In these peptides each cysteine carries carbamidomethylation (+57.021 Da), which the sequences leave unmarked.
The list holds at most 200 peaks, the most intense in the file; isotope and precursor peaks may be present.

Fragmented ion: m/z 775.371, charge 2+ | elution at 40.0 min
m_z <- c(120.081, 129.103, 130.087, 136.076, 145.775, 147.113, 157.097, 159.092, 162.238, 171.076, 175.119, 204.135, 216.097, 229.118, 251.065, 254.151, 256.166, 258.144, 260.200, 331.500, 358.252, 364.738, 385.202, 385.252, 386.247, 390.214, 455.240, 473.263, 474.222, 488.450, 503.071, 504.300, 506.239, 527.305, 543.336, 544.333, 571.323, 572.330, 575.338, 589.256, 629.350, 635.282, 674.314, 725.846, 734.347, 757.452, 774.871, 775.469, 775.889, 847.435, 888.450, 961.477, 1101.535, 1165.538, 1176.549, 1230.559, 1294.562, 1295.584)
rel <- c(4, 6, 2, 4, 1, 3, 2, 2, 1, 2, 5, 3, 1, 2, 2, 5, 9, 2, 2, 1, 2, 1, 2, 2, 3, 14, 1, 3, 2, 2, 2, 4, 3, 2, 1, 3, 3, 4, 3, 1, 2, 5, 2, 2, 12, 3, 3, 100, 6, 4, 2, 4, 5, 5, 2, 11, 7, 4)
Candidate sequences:
1. VK(fo)EGM(ox)NIVEAMER, likely, 80%
2. (fo)-VKEGM(ox)NIVEAMER, unlikely, 10%
Positional isomers that this scan does not fully resolve.
Source protein: Peptidyl-prolyl cis-trans isomerase A (PPIA, P62937)
Observed mass: 1548.727 Da
Matched peaks, assuming the first:
m/z 734.347: y6
m/z 256.166: b2
m/z 1294.562: y11
m/z 635.282: y5
m/z 175.119: y1
m/z 1165.538: y10
m/z 1101.535: y10-CH4SO
m/z 961.477: y8
m/z 847.435: y7
m/z 506.239: y4
m/z 385.202: b3
m/z 725.846: y12++
m/z 589.256: b5

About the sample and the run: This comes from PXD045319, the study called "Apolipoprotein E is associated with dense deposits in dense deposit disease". The sample was sourced from Homo sapiens. Experimental condition: material: laser-microdissected glomeruli (FFPE kidney biopsy). Peptides were produced with trypsin as the protease.